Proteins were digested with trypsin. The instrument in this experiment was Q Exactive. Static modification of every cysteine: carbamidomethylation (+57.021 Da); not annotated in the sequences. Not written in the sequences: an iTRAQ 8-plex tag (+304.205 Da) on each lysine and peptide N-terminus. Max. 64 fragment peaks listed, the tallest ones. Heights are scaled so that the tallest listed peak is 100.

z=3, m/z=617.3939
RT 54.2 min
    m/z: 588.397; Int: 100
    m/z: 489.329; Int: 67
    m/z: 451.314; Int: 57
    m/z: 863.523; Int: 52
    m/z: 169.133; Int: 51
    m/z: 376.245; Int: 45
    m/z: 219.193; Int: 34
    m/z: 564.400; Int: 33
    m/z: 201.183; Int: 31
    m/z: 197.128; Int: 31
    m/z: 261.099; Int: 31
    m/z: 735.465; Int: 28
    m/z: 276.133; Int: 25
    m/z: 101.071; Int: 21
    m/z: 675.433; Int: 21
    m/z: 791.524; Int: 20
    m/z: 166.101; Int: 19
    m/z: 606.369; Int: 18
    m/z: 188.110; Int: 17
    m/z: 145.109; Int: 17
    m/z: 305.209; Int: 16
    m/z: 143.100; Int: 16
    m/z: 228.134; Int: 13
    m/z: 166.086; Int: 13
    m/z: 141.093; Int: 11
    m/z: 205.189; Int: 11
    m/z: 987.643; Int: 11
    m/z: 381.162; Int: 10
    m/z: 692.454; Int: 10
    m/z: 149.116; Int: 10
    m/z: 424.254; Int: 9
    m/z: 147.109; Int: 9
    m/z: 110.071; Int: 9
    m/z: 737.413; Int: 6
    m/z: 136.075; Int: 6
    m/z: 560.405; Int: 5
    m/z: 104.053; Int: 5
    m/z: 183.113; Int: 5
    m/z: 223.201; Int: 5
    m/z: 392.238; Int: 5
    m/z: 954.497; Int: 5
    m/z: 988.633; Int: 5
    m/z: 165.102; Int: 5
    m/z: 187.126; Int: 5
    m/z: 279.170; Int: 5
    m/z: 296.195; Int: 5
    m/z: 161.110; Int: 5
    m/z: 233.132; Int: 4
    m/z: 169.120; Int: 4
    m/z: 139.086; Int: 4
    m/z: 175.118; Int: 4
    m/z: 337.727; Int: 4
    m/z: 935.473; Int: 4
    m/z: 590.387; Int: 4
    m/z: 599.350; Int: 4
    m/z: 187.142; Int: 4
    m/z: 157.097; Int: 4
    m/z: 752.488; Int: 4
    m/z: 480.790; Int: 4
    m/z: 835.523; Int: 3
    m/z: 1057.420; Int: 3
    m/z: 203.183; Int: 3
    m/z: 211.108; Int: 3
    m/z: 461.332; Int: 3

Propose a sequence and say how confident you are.
ALVFQPVVQLK
Chance of being right: 99%

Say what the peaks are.
imm Q at 101.071 | internal PV-CO at 169.133 | internal PV at 197.128 | internal VQ at 228.134 | internal FQ at 276.133 | internal PVV at 296.195 | intact tag at 305.209 | b1 at 376.245 | internal QPVV at 424.254 | y1 at 451.314 | a2 at 461.332 | b2 at 489.329 | a3 at 560.405 | y2 at 564.400 | b3 at 588.397 | y3-NH3 at 675.433 | y3 at 692.454 | b4 at 735.465 | y4 at 791.524 | a5 at 835.523 | b5 at 863.523 | y6 at 987.643

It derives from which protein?
ATP-dependent 6-phosphofructokinase (pfkpb, A0AA96HD48), residues 718 to 728.

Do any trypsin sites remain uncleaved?
No, none.

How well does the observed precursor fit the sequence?
Since the calculated m/z is 617.3956, the error works out to -2.8 ppm.